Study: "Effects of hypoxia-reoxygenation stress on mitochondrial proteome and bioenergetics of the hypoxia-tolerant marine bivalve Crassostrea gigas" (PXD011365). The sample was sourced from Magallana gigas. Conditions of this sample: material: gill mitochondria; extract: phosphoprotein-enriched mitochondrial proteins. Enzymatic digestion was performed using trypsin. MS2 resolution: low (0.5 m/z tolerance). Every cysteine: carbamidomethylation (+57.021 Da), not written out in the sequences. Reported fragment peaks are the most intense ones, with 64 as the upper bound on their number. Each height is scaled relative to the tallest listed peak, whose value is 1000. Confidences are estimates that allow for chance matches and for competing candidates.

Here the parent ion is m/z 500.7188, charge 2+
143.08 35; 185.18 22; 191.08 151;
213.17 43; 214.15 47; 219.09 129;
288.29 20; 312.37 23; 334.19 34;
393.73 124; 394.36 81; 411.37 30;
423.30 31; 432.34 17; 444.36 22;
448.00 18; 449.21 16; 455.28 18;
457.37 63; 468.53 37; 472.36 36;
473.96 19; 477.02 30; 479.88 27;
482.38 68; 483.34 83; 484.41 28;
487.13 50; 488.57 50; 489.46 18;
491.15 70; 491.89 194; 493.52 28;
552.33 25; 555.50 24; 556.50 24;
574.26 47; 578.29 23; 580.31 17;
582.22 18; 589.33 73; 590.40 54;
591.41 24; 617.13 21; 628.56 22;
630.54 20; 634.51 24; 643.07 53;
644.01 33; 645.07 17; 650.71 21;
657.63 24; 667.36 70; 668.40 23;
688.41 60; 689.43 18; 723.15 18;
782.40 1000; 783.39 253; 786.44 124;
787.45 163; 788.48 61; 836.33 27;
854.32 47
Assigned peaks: 423.30 [y3]; 552.33 [y4]; 667.36 [y5]; 782.40 [y6]; 219.09 [b2]; 578.29 [b5]; 854.32 [b7]; 836.33 [b7-18]; 191.08 [a2]; 491.89 [precursor-18^2+]; 668.40 [y5 isotope]; 783.39 [y6 isotope]
Proposed sequence: SMDDEYIK
Confidence: firm, 99%
Mods: none; Elemental formula: C42H65N9O17S; Calculated monoisotopic mass: 999.4219 Da; Error: +1.1 ppm; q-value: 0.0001; Neutral mass: 999.423 Da; Order taken from the database: S1-M2, Y6-I7